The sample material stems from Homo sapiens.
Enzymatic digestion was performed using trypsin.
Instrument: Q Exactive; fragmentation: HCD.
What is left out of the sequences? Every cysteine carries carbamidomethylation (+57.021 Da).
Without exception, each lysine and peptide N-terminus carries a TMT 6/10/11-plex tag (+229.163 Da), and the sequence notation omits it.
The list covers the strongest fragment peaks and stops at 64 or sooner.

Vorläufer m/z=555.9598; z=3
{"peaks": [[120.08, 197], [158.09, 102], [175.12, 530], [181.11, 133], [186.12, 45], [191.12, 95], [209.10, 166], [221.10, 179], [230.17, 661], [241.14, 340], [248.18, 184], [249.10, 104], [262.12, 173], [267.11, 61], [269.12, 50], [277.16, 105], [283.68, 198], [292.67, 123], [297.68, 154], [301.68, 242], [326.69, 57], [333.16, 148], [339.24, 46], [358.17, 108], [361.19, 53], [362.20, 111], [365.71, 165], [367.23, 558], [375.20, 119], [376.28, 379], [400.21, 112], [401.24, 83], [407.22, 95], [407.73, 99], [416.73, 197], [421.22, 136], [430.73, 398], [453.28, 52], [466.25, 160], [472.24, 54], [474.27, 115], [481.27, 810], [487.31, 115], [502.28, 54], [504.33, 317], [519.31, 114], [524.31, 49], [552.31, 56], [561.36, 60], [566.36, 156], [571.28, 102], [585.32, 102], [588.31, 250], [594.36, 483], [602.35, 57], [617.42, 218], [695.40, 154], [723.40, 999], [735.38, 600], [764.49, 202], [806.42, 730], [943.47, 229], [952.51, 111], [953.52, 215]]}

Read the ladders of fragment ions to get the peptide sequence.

In neutral form, the 3+ precursor at m/z 555.9598 has a mass of 1664.858 Da.

Start at 19.018 (water plus a proton) and follow the y series from the C-terminus:
y1 175.12: +156.10 = R
y3 375.20: +200.08 = a gap (could be A + E, in either order)
y4 474.27: +99.07 = V
y5 588.31: +114.04 = N
y6 735.38: +147.07 = F
y7 806.42: +71.04 = A
y8 943.47: +137.05 = H
What remains between the final y ion and the whole peptide (MH+)? 722.39 = unidentified residues

b ladder, starting at 1.007 for a proton, read from the N-terminus:
b1 367.23: +366.22 = H with the terminal +229.16
b2 481.27: +114.04 = N
b3 594.36: +113.09 = L/I
b4 723.40: +129.04 = E

Together the steps give HNLEHAFNV<gap 200.08>R, with each open stretch written as its mass. I and L are not distinguished.

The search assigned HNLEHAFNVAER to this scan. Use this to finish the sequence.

The gap of 200.08 is AE, calculated 200.080.
Total: 1664.859 Da calculated, 1664.858 Da from the precursor.

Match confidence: firm, 99%
Ions assigned: immonium F 120.08, y1-NH3 158.09, y1 175.12, int(HA-CO) 181.11, int(HA) 209.10, intact tag 230.17, b2²⁺ 241.14, int(EH-H2O) 249.10, int(FN) 262.12, int(EH) 267.11, b3²⁺ 297.68, int(AFN) 333.16, a1 339.24, y3-NH3 358.17, int(FNV) 361.19, b4²⁺ 362.20, b1 367.23, y3 375.20, b5²⁺ 430.73, a2 453.28, b6²⁺ 466.25, y8²⁺ 472.24, y4 474.27, b2 481.27, a3 566.36, y5-NH3 571.28, y5 588.31, b3 594.36, a4 695.40, b4 723.40, y6 735.38, y7 806.42, y8 943.47